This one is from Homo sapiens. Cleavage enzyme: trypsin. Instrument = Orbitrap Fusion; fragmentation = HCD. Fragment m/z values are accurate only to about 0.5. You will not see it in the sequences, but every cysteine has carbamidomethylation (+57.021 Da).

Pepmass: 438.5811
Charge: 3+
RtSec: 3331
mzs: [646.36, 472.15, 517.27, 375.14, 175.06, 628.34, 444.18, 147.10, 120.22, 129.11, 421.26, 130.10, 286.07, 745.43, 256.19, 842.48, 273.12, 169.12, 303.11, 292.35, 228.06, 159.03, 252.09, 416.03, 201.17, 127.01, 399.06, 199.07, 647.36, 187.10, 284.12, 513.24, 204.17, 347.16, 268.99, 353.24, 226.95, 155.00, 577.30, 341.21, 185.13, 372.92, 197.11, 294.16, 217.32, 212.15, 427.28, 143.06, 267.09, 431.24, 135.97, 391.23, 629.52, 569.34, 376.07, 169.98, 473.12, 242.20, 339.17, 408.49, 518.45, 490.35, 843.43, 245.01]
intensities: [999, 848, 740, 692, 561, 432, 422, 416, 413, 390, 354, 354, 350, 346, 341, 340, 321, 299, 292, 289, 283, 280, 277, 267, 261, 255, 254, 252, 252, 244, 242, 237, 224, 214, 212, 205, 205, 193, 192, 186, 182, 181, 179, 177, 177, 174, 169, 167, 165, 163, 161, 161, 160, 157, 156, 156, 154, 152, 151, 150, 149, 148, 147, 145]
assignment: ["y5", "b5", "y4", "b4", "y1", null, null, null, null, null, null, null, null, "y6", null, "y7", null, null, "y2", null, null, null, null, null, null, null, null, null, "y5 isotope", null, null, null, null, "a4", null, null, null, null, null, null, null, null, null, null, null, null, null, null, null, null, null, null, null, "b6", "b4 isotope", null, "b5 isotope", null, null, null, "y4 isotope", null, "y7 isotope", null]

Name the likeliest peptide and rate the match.
FGIGPPVETIQR (0.99)

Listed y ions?
y1, y2, y4, y5, y6 and y7.

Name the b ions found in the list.
b4, b5 and b6.

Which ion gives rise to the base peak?
The ion y5 accounts for m/z 646.36: the last 5 residues (ETIQR), charge 1+.